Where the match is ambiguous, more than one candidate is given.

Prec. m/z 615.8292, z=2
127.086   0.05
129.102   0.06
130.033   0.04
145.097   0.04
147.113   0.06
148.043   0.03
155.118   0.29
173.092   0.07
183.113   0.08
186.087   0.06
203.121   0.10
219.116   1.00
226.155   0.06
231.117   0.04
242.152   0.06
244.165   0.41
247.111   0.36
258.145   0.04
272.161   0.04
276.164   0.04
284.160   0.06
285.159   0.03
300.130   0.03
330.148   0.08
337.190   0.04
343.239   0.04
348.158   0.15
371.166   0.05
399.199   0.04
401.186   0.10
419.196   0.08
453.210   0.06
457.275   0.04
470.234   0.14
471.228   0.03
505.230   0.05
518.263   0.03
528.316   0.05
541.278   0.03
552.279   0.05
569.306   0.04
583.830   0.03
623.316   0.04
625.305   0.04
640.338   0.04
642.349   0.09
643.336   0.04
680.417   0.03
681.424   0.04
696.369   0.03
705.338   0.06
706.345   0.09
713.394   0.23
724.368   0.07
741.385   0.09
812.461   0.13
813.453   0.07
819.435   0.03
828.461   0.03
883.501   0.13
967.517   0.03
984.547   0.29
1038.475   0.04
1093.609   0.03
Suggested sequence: M[+15.9949]VTAVANANVPK
Estimated probability: 99%
Modified residues: oxidation on M1
Formula: C52H91N15O17S
Calculated mass: 1229.6438 Da
Precursor error: +0.0 ppm
Bond coverage: 8 of 11
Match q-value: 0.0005
From protein: Propionyl CoA carboxylase beta subunit (lpg1827, Q5ZUH1)
Organism: Legionella pneumophila
Observed mass: 1229.644 Da
Fragment annotation:
127.086   0.05 <none>
129.102   0.06 <y1-18>
130.033   0.04 <none>
145.097   0.04 <internal TA-28>
147.113   0.06 <y1>
148.043   0.03 <none>
155.118   0.29 <none>
173.092   0.07 <internal TA>
183.113   0.08 <b2-64>
186.087   0.06 <internal AN>
203.121   0.10 <none>
219.116   1.00 <a2>
226.155   0.06 <y2-18>
231.117   0.04 <none>
242.152   0.06 <internal AVA>
244.165   0.41 <y2>
247.111   0.36 <b2>
258.145   0.04 <none>
272.161   0.04 <internal VTA>
276.164   0.04 <none>
284.160   0.06 <b3-64>
285.159   0.03 <none>
300.130   0.03 <internal NAN>
330.148   0.08 <b3-18>
337.190   0.04 <none>
343.239   0.04 <none>
348.158   0.15 <b3>
371.166   0.05 <internal ANAN>
399.199   0.04 <internal NANV>
401.186   0.10 <b4-18>
419.196   0.08 <b4>
453.210   0.06 <none>
457.275   0.04 <y4>
470.234   0.14 <none>
471.228   0.03 <none>
505.230   0.05 <none>
518.263   0.03 <b5>
528.316   0.05 <y5>
541.278   0.03 <none>
552.279   0.05 <none>
569.306   0.04 <none>
583.830   0.03 <p-64^2+>
623.316   0.04 <none>
625.305   0.04 <none>
640.338   0.04 <none>
642.349   0.09 <none>
643.336   0.04 <none>
680.417   0.03 <none>
681.424   0.04 <none>
696.369   0.03 <y7-17>
705.338   0.06 <none>
706.345   0.09 <none>
713.394   0.23 <y7>
724.368   0.07 <none>
741.385   0.09 <none>
812.461   0.13 <y8>
813.453   0.07 <none>
819.435   0.03 <none>
828.461   0.03 <none>
883.501   0.13 <y9>
967.517   0.03 <y10-17>
984.547   0.29 <y10>
1038.475   0.04 <none>
1093.609   0.03 <none>

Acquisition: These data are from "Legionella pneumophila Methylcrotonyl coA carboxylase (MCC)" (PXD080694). The study's record names Legionella pneumophila subsp. pneumophila and Legionella pneumophila subsp. pneumophila str. Philadelphia 1. The sample: strain: Philadelphia 1 (ATCC 33152); extract: StrepXT affinity purification, SDS-PAGE gel band. Digest: trypsin. The peptides were measured on Orbitrap Exploris 240.